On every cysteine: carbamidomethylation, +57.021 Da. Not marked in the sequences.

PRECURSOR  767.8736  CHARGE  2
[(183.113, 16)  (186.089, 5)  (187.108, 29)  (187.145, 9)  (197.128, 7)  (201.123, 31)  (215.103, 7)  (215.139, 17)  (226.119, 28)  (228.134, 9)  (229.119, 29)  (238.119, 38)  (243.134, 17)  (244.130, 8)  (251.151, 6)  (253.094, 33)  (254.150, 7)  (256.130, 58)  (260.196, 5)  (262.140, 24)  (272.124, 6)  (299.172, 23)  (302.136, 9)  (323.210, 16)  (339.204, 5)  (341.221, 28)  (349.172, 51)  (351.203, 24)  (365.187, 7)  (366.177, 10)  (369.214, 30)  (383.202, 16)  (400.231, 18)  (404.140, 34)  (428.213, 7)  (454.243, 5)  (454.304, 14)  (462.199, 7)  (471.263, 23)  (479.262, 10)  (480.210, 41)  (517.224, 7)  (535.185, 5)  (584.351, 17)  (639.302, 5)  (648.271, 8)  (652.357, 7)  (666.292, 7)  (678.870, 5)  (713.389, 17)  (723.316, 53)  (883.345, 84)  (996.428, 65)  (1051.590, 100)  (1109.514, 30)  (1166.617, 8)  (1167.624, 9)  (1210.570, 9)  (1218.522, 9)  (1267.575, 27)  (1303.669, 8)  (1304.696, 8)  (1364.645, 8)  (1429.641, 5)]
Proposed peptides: {"GIPGTLLCGWMSDK": "50%", "GIPGTLICGWMSDK": "50%"}
Leucine and isoleucine cannot be told apart here.
Fragment annotation (first sequence):
238.119 → internal PGT-H2O
244.130 → y2-H2O
256.130 → internal PGT
262.140 → y2
349.172 → y3
369.214 → internal IPGT
404.140 → internal CGW
462.199 → y4-H2O
480.210 → y4
517.224 → internal LCGW
666.292 → y5
723.316 → y6
883.345 → y7
996.428 → y8
1109.514 → y9
1210.570 → y10
1267.575 → y11
1364.645 → y12

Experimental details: The protease here was trypsin. Tandem mass spectra were obtained on Q Exactive by means of HCD fragmentation.